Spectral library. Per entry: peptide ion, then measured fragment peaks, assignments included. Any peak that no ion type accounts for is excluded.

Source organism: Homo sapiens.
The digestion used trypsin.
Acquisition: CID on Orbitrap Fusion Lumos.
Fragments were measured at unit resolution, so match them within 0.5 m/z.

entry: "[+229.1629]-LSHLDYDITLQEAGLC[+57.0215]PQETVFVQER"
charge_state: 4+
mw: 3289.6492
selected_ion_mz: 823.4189
peak_list:
  432.2: 24  # y3
  531.3: 12  # y4
  617.0: 47  # y10^2
  644.7: 11  # b9^2
  678.4: 49  # y5
  679.3: 11  # y5 13C
  697.0: 46  # y11^2
  765.2: 28  # b11^2
  777.4: 11  # y6
  782.0: 11  # y13^2
  829.6: 22  # b12^2
  865.3: 57  # b13^2
  878.5: 11  # y7
  893.7: 93  # b14^2
  950.2: 100  # b15^2
  1030.3: 92  # b16^2
  1232.6: 39  # y10
  1233.7: 21  # y10 13C
How sure: 99%

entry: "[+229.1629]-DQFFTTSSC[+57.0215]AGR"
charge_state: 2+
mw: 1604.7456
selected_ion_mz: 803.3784
peak_list:
  345.2: 65  # b1
  473.3: 36  # b2
  550.3: 12  # y5
  592.3: 19  # a3
  620.3: 31  # b3
  637.2: 24  # y6
  738.3: 31  # y7
  739.5: 18  # y7 13C
  767.4: 75  # b4
  794.5: 100  # prec-H2O^2
  839.3: 53  # y8
  850.4: 16  # b5-H2O
  868.4: 31  # b5
  951.5: 12  # b6-H2O
  969.5: 32  # b6
  986.5: 61  # y9
  1056.5: 24  # b7
  1133.5: 65  # y10
  1134.4: 11  # y10 13C
  1143.6: 13  # b8
  1243.6: 11  # y11-H2O
  1244.5: 23  # y11-NH3
  1261.6: 75  # y11
  1431.6: 14  # b11
How sure: 99%

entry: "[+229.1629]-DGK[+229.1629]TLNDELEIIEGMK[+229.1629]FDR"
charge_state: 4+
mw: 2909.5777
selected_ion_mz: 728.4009
peak_list:
  345.3: 12  # b1
  491.8: 41  # y6^2
  601.9: 88  # b7^2
  666.4: 43  # b8^2
  669.6: 32  # y9^2
  787.6: 100  # b10^2
  844.1: 54  # b11^2
  855.1: 42  # y12^2
  856.5: 55  # y18^3
  874.7: 14  # b17^3
  965.3: 37  # b13^2
  970.0: 16  # y14^2
How sure: 99%

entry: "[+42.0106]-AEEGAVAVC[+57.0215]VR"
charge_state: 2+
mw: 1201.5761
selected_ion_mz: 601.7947
peak_list:
  429.2: 10  # b4
  434.2: 38  # y3
  500.2: 45  # b5
  533.3: 52  # y4
  534.4: 9  # y4 13C
  593.0: 100  # prec-H2O^2
  670.4: 46  # b7
  703.4: 16  # y6
  769.4: 46  # b8
  774.5: 6  # y7
  1028.5: 13  # b10
How sure: 99%